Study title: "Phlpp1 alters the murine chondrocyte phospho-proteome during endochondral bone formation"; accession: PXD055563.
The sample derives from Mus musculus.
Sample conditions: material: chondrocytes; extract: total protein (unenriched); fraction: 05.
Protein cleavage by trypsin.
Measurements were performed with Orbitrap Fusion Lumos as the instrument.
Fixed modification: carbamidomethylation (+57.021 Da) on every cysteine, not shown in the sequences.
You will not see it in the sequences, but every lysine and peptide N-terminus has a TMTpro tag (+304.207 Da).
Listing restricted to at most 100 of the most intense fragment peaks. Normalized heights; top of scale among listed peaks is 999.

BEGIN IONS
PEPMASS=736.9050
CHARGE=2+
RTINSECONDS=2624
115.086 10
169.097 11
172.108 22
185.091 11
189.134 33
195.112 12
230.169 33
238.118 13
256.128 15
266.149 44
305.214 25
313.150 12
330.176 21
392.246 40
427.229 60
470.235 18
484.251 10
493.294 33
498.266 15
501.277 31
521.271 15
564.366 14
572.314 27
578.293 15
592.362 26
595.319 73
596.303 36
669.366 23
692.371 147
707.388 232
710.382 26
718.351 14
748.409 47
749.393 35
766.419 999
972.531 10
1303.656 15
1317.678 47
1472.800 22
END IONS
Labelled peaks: y1 at 189.13, y5 at 501.28, y6 at 572.31, y7 at 669.37, y8 at 766.42, b1 at 392.25, b2 at 493.29, b3 at 592.36, b4 at 707.39, b7 at 972.53, y1-NH3 at 172.11, y5-NH3 at 484.25, y8-H2O at 748.41, y8-NH3 at 749.39, a3 at 564.37, prec at 1472.80, int. PA at 169.10, int. PS at 185.09, int. PP at 195.11, int. APS-H2O at 238.12, int. APS at 256.13, int. PPA at 266.15, int. PSAG at 313.15, int. PPAPSA at 521.27, tag ion at 305.21
Possible sequences:
- STVDPPAPSAGR(me), good
Formula: C57[13C]7H106N16[15N]2O21
Backbone bonds with an ion: 8 of 11
Protein match: T-complex protein 1 subunit eta (Cct7, P80313)
Measured neutral mass: 1471.795 Da